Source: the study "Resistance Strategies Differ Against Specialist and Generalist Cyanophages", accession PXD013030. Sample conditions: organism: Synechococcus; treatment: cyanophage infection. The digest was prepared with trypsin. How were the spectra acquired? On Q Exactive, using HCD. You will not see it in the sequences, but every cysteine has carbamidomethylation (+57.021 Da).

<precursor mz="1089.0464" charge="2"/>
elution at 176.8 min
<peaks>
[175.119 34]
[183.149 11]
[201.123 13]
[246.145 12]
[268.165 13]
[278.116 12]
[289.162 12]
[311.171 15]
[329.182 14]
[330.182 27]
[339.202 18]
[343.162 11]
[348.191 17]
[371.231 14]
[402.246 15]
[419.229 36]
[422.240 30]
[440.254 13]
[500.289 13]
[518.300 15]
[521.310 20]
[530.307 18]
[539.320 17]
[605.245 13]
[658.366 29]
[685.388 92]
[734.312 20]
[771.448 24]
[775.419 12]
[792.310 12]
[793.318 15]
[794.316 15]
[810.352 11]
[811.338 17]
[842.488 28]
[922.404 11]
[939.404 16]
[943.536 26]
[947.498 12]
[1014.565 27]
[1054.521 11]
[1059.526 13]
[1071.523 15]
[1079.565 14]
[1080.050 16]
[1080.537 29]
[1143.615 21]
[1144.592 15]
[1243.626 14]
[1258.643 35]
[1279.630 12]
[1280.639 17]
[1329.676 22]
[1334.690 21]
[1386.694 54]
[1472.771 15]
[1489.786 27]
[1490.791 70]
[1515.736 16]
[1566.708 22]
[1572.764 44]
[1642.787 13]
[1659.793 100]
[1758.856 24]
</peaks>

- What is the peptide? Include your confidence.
  1) FSLAVSGEGADEATALQQLNR (secure, 99%)

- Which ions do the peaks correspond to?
  y1 +R (175.12), y2 +N (289.16), y3 +L (402.25), y4 +Q (530.31), y5 +Q (658.37), y6 +L (771.45), y7 +A (842.49), y8 +T (943.54), y9 +A (1014.57), y10 +E (1143.62), y11 +D (1258.64), y12 +A (1329.68), y13 +G (1386.69), y14 +E (1515.74), y15 +G (1572.76), y16 +S (1659.79), y17 +V (1758.86), b3 +FSL (348.19), b4 +A (419.23), b5 +V (518.30), y16-NH3 (1642.79), b3-H2O (330.18), b5-H2O (500.29), p-H2O^2 (1080.05), p-NH3^2 (1080.54), int SL (201.12), int SLAV (371.23)

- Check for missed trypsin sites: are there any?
  Missed sites: 0.